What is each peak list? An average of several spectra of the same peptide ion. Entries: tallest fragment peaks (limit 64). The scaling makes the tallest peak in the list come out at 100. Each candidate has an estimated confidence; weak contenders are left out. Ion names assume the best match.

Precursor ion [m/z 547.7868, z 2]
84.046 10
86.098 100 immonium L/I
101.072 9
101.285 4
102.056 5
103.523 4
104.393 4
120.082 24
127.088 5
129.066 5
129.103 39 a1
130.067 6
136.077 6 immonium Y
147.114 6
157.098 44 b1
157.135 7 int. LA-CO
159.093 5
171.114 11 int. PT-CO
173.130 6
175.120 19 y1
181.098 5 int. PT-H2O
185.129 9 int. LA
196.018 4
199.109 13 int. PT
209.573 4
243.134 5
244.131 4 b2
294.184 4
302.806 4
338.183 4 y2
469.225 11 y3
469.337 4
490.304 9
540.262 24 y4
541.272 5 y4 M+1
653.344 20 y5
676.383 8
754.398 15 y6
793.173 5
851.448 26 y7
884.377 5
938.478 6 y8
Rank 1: (+43.01)-LSPTLAMYR - near certain
Mods: carbamylation on the N-terminus
Chemical formula: C48H79N13O14S
Calculated mass: 1093.5590 Da
Intensity explained: 72%
Protein match: Bifunctional aldehyde-alcohol dehydrogenase AdhE (adhE, P0A9Q7)
Residues: 337-345
Order not fixed by the main ion series: none

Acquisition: Origin (species): Escherichia coli. These are HCD spectra.